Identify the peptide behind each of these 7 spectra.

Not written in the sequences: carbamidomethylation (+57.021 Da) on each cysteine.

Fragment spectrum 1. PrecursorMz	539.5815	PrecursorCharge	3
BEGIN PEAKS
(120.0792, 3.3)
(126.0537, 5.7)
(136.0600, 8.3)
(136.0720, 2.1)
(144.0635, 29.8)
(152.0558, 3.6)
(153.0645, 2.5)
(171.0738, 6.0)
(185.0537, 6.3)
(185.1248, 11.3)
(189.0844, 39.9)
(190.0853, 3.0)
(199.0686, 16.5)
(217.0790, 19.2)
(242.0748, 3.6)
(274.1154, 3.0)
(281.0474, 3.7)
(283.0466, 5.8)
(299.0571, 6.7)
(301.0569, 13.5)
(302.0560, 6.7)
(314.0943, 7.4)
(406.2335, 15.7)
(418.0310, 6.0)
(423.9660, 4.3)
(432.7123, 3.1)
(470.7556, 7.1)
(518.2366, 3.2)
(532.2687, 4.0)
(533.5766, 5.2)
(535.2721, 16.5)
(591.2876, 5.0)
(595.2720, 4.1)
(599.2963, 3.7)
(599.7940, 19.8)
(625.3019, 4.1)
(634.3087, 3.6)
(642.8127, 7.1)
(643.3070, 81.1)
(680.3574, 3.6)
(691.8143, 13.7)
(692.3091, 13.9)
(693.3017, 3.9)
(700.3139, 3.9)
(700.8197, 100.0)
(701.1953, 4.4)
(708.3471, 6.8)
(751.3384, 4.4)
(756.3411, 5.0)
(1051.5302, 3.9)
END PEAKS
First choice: DTDSEEEIR(+10)EAFR(+10) 99%
Ions assigned:
- y11++, 700.8197
- y10++, 643.3070
- a2, 189.0844
- y9++, 599.7940
- b2, 217.0790
- b2-H2O, 199.0686
- y8++, 535.2721
- y6++, 406.2335
- y11-NH3++, 692.3091
- y11-H2O++, 691.8143
- y1, 185.1248
- b3-H2O, 314.0943
- y7++, 470.7556
- parent-H2O+++, 533.5766
- y9-NH3++, 591.2876
- y12++, 751.3384
- y4, 532.2687
- y8-H2O, 1051.5302
- y10-H2O++, 634.3087
- y5-H2O, 680.3574
- imm(F), 120.0792
- a2 isotope, 190.0853

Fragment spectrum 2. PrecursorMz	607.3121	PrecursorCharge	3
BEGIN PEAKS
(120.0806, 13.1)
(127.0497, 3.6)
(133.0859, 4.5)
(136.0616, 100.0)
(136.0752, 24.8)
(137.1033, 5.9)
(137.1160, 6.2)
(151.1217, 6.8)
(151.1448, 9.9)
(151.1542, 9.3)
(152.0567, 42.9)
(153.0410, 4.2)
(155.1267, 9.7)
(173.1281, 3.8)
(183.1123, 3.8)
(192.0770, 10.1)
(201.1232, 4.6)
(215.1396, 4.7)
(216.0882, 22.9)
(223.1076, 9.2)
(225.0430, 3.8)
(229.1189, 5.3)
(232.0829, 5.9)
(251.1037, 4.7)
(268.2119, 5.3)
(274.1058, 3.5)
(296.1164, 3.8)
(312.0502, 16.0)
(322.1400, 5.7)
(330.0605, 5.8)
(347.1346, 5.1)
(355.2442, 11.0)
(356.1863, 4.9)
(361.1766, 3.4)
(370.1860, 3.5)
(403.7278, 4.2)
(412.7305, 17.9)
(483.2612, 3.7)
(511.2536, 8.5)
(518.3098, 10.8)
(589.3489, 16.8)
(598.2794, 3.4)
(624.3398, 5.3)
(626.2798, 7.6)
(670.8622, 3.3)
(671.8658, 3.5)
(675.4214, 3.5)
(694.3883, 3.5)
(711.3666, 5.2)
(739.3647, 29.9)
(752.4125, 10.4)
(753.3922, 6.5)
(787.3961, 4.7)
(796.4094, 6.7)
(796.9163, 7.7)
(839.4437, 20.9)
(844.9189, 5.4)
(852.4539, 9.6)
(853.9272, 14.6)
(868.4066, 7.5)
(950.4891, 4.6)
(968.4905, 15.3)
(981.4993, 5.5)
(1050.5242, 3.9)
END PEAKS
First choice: IDTR(+10)NELESYAYSLK(+8) 99%
Ions assigned:
- b6, 739.3647
- imm(Y), 136.0752
- y7, 839.4437
- y5, 589.3489
- y8, 968.4905
- y14++, 853.9272
- y3, 355.2442
- y4, 518.3098
- y6, 752.4125
- y1, 155.1267
- b7, 852.4539
- internal TR(+10)NE, 511.2536
- y13++ isotope, 796.9163
- y13++, 796.4094
- y1-H2O, 137.1160
- internal SYA, 322.1400
- b8, 981.4993
- y14-H2O++, 844.9189
- y2, 268.2119
- b2, 229.1189
- a6, 711.3666
- y13-H2O++, 787.3961
- a2, 201.1232
- y8-H2O, 950.4891
- b9-H2O, 1050.5242
- b6++, 370.1860
- b6-H2O++, 361.1766

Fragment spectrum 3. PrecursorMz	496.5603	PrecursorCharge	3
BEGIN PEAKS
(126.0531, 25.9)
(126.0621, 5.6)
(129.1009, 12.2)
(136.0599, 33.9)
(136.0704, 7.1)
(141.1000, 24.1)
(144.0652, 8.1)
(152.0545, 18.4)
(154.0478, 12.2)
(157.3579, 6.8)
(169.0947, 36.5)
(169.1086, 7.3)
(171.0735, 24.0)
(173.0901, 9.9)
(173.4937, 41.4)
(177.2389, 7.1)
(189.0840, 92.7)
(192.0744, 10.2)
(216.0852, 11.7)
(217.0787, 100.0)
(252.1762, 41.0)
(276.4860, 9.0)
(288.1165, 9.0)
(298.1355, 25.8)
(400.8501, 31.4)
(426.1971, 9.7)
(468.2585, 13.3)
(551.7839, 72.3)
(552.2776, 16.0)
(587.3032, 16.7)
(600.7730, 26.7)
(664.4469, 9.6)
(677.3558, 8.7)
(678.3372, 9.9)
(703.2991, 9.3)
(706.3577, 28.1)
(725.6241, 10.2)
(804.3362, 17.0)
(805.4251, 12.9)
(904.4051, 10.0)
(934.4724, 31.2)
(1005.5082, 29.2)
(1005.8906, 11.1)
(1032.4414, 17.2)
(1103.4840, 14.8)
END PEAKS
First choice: SEAPAEVTHFS(ph)PK(+8) 99%
Ions assigned:
- b2, 217.0787
- a2, 189.0840
- y10-H3PO4++, 551.7839
- y2, 252.1762
- internal AP, 169.0947
- y10+++, 400.8501
- y8-H3PO4, 934.4724
- y9-H3PO4, 1005.5082
- y6-H3PO4, 706.3577
- y10++, 600.7730
- internal EAP, 298.1355
- internal AP-CO, 141.1000
- y8, 1032.4414
- y6, 804.3362
- y11-H3PO4++, 587.3032
- y10-H3PO4++ isotope, 552.2776
- y9, 1103.4840
- y4-H3PO4, 468.2585
- y7-H3PO4, 805.4251
- b9-H2O, 904.4051
- y5, 703.2991
- b3, 288.1165

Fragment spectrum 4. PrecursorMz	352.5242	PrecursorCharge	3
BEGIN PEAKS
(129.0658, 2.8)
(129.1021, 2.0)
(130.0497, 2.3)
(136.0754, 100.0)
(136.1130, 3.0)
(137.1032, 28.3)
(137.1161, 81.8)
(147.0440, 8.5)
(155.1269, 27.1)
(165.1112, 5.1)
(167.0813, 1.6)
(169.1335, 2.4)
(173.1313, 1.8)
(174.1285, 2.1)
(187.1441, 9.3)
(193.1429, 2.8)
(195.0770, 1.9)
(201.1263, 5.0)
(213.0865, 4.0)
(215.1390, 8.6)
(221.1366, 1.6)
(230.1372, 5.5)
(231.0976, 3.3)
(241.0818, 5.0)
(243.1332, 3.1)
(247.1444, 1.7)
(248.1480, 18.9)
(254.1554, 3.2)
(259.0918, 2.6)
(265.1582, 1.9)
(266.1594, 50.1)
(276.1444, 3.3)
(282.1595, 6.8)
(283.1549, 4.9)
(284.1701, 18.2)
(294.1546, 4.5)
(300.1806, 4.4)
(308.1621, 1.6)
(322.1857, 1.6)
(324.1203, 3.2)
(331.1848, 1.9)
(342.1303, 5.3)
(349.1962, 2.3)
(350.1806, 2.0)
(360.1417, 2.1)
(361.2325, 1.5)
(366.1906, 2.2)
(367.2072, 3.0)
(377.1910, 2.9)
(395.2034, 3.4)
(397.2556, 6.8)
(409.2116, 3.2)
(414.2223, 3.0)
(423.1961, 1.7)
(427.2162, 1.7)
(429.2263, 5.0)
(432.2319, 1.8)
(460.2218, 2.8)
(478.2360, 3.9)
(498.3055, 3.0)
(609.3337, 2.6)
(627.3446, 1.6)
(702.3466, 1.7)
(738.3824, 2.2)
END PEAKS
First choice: YK(+8)EETIEK(+8) 99%
Ions assigned:
- imm(Y), 136.0754
- y1-H2O, 137.1161
- y2-H2O, 266.1594
- y1, 155.1269
- y2, 284.1701
- internal TI-CO, 187.1441
- internal TI, 215.1390
- y3, 397.2556
- internal EET-H2O, 342.1303
- internal EE-H2O, 241.0818
- b3, 429.2263
- b2-NH3, 283.1549
- b2, 300.1806
- internal ET-H2O, 213.0865
- internal K(+8)EE, 395.2034
- internal ET, 231.0976
- internal IE, 243.1332
- y4, 498.3055
- internal K(+8)EE-H2O, 377.1910
- y5-H2O, 609.3337
- internal EE, 259.0918
- y6-H2O, 738.3824
- internal EET, 360.1417
- y5, 627.3446

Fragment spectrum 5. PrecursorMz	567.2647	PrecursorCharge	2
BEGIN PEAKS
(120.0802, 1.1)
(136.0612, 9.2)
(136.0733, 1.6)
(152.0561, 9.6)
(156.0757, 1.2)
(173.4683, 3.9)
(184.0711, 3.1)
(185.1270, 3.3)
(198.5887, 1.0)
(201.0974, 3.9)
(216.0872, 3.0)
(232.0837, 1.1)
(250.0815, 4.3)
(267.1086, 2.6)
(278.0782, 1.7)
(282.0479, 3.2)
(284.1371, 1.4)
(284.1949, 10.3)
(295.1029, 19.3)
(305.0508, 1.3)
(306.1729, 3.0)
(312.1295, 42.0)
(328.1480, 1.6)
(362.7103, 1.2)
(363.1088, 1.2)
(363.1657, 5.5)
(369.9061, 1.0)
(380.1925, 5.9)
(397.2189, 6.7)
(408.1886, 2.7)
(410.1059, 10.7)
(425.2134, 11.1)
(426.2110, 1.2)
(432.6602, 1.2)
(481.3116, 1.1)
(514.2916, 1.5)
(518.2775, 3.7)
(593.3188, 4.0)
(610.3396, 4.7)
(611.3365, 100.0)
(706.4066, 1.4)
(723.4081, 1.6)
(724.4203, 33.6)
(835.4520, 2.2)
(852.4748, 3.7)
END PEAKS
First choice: S(ph)NQIPTEVR(+10) 99%
Ions assigned:
- y5, 611.3365
- b3-H3PO4, 312.1295
- y6, 724.4203
- b4-H3PO4, 425.2134
- b3, 410.1059
- y2, 284.1949
- parent-H3PO4++, 518.2775
- y7, 852.4748
- y1, 185.1270
- b2, 282.0479
- b2-H3PO4, 184.0711
- y5++, 306.1729
- y7-NH3, 835.4520
- internal PTE, 328.1480
- y6-H2O, 706.4066
- y6++, 362.7103
- b4-H3PO4 isotope, 426.2110

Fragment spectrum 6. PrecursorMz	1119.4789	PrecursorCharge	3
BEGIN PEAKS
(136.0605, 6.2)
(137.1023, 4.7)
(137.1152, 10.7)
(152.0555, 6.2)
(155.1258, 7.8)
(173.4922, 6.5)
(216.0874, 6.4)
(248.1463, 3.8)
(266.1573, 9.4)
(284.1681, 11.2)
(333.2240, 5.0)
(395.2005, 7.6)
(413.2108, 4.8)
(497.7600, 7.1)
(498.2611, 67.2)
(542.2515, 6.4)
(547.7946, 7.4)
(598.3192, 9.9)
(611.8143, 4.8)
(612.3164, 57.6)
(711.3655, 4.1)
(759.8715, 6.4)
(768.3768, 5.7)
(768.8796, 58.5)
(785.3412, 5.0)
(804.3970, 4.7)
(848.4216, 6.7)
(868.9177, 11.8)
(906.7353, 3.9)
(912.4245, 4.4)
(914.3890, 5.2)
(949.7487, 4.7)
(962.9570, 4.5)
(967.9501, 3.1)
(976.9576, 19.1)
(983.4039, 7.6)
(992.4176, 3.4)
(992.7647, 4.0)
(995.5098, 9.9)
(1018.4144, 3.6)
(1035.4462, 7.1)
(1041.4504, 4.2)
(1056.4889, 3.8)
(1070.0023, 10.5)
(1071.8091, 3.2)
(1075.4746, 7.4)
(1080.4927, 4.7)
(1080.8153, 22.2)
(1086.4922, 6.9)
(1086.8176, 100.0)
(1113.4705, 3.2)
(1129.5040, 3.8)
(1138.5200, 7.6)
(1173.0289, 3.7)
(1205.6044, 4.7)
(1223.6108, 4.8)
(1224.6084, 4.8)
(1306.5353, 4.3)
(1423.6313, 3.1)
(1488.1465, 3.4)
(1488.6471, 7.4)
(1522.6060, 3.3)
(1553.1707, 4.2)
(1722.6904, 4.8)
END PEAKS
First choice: R(+10)R(+10)EFITGDVEPTDAESEWHS(ph)ENEEEEK(+8) 99%
Ions assigned:
- parent-H3PO4+++, 1086.8176
- b8++, 498.2611
- b13++, 768.8796
- b10++, 612.3164
- b17++, 976.9576
- b15++, 868.9177
- y2, 284.1681
- y1-H2O, 137.1152
- b18++, 1070.0023
- b8, 995.5098
- y2-H2O, 266.1573
- y1, 155.1258
- y8-H3PO4, 983.4039
- b19++, 1138.5200
- y3-H2O, 395.2005
- b9++, 547.7946
- b25-H3PO4++ isotope, 1488.6471
- y4, 542.2515
- b13-H2O++, 759.8715
- y7, 914.3890
- y6, 785.3412
- b2, 333.2240
- y3, 413.2108
- b10 isotope, 1224.6084
- y14-H3PO4, 1722.6904
- b10, 1223.6108
- b14++, 804.3970
- b10-H2O, 1205.6044
- b16++, 912.4245
- y10-H3PO4, 1306.5353
- b12++, 711.3655
- b19-H2O++, 1129.5040
- b20-H3PO4++, 1173.0289
- y17-H3PO4++, 1018.4144
- b25-H3PO4++, 1488.1465
- y12-H3PO4, 1522.6060
- parent-H2O+++, 1113.4705
- b24-H3PO4++, 1423.6313
- b17-H2O++, 967.9501

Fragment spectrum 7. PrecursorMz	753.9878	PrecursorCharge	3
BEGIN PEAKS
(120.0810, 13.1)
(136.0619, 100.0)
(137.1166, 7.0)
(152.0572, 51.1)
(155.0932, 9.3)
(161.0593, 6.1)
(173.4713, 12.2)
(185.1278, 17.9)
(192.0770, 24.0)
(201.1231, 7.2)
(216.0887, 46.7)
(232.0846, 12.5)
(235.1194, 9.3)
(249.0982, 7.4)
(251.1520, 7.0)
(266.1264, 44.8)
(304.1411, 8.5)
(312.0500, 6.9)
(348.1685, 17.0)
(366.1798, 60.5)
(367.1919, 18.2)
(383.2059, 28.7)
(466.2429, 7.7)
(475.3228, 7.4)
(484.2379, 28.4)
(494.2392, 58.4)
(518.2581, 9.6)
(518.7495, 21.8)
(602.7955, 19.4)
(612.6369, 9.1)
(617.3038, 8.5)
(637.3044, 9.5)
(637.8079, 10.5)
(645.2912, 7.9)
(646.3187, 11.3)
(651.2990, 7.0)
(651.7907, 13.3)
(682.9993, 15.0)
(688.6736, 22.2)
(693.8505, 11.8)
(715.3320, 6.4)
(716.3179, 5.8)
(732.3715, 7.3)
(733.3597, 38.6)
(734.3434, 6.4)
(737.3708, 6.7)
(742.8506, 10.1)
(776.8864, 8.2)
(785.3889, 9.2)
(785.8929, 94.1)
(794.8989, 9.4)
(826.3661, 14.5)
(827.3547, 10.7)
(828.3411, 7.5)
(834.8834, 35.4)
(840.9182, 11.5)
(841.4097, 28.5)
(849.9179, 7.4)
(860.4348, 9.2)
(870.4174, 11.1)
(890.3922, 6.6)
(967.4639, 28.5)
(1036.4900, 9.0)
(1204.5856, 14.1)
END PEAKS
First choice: DLHQPSLS(ph)PAS(ph)PHSQGFER(+10) 90% / DLHQPS(ph)LSPAS(ph)PHSQGFER(+10) 5%
Ions assigned, taking the likeliest candidate:
- b3, 366.1798
- b4, 494.2392
- y6, 733.3597
- y15-H3PO4++, 834.8834
- y8, 967.4639
- y8++, 484.2379
- y9-H3PO4++, 518.7495
- y11-H3PO4++, 602.7955
- y6++, 367.1919
- y1, 185.1278
- b3-H2O, 348.1685
- y11-H3PO4, 1204.5856
- y11++, 651.7907
- imm(F), 120.0810
- y5, 646.3187
- y7, 870.4174
- y13-H3PO4++, 742.8506
- y4, 518.2581
- b8-H3PO4, 860.4348
- y9-H3PO4, 1036.4900
- a4, 466.2429
- a2, 201.1231
- y6-H2O, 715.3320
- y6-NH3, 716.3179

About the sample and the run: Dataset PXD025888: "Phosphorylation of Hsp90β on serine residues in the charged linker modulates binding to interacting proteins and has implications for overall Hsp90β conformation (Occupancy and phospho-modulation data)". Taxonomy: Homo sapiens. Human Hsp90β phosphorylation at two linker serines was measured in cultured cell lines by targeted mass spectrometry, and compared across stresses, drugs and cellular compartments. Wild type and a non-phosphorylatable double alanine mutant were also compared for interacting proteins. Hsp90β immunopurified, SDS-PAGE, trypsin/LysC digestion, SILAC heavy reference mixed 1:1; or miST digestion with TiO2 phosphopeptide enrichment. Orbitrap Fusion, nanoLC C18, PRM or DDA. The mass spectrometer was Orbitrap Fusion.